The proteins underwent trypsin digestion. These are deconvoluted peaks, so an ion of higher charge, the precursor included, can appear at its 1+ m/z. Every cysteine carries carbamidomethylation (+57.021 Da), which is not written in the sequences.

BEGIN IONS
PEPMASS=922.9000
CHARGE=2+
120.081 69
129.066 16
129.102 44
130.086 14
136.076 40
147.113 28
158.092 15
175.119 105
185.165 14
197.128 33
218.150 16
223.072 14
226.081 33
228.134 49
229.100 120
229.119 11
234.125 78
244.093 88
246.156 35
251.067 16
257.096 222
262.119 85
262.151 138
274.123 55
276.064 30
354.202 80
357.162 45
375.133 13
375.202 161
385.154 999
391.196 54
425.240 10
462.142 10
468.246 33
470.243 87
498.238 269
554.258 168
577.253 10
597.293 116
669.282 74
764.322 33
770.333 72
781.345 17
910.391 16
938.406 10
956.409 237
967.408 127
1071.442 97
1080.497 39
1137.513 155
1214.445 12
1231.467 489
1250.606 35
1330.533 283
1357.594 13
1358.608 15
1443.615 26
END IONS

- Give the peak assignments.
  175.119: y1 +R | 262.151: y2 +S | 391.196: y3 +E | 554.258: y4 +Y | 669.282: y5 +D | 770.333: y6 +T | 956.409: y7 +W | 1071.442: y8 +D | 1231.467: y9 +C | 1330.533: y10 +V | 1443.615: y11 +I | 274.123: b2 +CL | 158.092: y1-NH3 | 938.406: y7-H2O | 1214.445: y9-NH3 | 385.154: b3-NH3 | 498.238: b4-NH3 | 276.064: CD internal | 375.133: VCD internal | 462.142: CDW internal | 136.076: immonium Y

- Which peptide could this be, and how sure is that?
  CLQIVCDWTDYESR - 0.99